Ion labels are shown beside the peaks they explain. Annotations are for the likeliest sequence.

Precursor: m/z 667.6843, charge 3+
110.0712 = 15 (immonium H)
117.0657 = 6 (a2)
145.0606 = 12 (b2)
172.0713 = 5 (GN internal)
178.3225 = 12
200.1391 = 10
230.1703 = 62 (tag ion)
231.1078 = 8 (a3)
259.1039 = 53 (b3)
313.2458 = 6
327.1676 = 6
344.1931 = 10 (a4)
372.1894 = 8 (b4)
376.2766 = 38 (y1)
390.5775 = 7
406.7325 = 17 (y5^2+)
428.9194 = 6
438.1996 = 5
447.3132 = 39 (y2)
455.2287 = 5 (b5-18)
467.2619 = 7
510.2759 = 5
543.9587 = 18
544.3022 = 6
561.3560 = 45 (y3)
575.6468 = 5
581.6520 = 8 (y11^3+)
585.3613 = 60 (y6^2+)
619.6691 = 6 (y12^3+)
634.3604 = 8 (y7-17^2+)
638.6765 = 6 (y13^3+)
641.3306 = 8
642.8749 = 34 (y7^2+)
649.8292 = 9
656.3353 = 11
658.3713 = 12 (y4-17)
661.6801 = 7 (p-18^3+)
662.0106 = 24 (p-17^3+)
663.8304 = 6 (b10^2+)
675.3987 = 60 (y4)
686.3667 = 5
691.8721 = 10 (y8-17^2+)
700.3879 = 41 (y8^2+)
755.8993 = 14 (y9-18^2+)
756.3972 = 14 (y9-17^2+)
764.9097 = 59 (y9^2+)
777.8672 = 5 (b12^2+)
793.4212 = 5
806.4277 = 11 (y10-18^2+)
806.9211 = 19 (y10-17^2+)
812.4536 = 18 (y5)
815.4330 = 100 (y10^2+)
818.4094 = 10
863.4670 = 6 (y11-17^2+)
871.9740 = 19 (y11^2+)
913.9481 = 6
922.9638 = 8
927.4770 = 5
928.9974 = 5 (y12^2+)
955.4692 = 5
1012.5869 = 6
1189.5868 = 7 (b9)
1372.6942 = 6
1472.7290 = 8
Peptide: SGNLTEDDK(tmt)HNNAK(tmt) (99%)
Mods: a TMT 6/10/11-plex tag on K9 and a TMT 6/10/11-plex tag on K14 | Elemental formula: C77[13C]8H139N23[15N]2O30 | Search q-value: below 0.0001 | Protein's organism: Homo sapiens | Order taken from the database: none

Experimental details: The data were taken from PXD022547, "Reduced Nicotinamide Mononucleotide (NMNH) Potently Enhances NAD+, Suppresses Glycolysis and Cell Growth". The sample comes from Homo sapiens. Recorded for this sample: material: cultured cells. Peptides were generated by digestion with trypsin. How were the spectra acquired? On Orbitrap Fusion Lumos, using HCD.